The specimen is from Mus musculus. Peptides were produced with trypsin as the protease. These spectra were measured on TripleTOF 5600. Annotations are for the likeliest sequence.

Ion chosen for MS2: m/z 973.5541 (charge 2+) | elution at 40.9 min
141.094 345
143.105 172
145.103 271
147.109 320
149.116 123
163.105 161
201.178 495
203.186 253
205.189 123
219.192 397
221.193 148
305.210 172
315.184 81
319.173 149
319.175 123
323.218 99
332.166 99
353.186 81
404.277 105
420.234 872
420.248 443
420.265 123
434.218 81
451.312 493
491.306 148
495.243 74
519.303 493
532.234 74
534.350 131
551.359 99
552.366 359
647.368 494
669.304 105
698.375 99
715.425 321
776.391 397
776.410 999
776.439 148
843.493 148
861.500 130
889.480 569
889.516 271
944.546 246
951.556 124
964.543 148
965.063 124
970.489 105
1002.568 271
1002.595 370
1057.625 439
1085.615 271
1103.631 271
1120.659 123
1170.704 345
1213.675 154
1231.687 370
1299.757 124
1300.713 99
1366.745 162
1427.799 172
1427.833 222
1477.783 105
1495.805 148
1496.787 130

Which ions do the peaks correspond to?
451.31 y1 +K(itraq8) | 552.37 y2 +T | 715.43 y3 +Y | 843.49 y4 +Q | 944.55 y5 +T | 1057.63 y6 +L | 1170.70 y7 +L | 1299.76 y8 +E | 1427.80 y9 +Q | 420.23 b1 +(itraq8)-D | 519.30 b2 +V | 647.37 b3 +Q | 776.41 b4 +E | 889.48 b5 +L | 1002.57 b6 +L | 1103.63 b7 +T | 1231.69 b8 +Q | 1495.81 b10 +YT | 534.35 y2-18 | 1085.62 b7-18 | 1213.68 b8-18 | 1477.78 b10-18 | 491.31 a2 | 861.50 a5 | 964.54 parent-18^2+ | 305.21 cleaved tag

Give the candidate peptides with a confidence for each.
1) (itraq8)-DVQELLTQYTK(itraq8) (confidence 99%)

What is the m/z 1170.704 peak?
m/z 1170.704, ion y7, the last 7 residues (LLTQYTK), charge 1+.

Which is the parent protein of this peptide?
Signal recognition particle subunit SRP54 (Srp54, P14576), residues 416 to 426.

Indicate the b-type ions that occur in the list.
b1, b2, b3, b4, b5, b6, b7, b8 and b10.

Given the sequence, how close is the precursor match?
A theoretical m/z of 973.5564 puts the error at -2.3 ppm.